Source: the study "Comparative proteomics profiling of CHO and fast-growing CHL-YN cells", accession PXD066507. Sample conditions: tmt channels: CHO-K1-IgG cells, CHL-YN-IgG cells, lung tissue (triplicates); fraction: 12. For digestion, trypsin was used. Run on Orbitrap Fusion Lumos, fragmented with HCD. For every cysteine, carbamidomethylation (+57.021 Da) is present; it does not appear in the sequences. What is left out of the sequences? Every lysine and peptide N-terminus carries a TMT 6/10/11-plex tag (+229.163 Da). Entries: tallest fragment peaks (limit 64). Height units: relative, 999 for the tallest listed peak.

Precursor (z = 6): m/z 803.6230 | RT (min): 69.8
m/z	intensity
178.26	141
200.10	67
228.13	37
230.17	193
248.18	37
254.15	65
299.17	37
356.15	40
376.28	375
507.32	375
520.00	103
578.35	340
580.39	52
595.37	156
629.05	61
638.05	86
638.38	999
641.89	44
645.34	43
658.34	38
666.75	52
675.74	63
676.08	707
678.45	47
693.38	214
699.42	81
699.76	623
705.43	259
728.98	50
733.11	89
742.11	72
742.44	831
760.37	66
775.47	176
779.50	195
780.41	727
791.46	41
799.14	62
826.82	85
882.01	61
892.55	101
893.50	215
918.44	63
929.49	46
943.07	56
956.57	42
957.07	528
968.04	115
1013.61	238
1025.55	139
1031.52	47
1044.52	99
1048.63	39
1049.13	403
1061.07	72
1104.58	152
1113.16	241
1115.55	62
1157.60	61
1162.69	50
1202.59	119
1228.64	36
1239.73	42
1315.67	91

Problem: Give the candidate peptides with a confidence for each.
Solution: KQSKPVTTPEEIAQVATISAN[Deamidated]GDKDIGNIISDAMK (probable)

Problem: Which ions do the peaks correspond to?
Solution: 638.38 (b11^3), 742.44 (b14^3), 780.41 (y5), 676.08 (b12^3), 699.76 (b13^3), 957.07 (b11^2), 1049.13 (b13^2), 376.28 (y1), 507.32 (y2), 578.35 (y3), 1113.16 (b14^2), 1013.61 (b12^2), 893.50 (y6), 693.38 (y4), 779.50 (b8^2), 230.17 (cleaved tag), 775.47 (b15^3), 595.37 (b10^3), 1104.58 (y17^2), 1025.55 (y15^2), 968.04 (y14^2), 520.00 (b8^3), 892.55 (b10^2), 1061.07 (y16^2), 200.10 (internal-AQ), 799.14 (b16^3), 882.01 (y12^2), 580.39 (b4^2), 728.98 (b7^2), 1162.69 (b15^2), 678.45 (b6^2), 645.34 (internal-N[Deamidated]GDK), 1239.73 (b17-H2O^2), 356.15 (internal-PEE), 228.13 (internal-QV), 299.17 (internal-AQV)

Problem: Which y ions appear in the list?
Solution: y1, y2, y3, y4, y5, y6, y12, y14, y15, y16 and y17.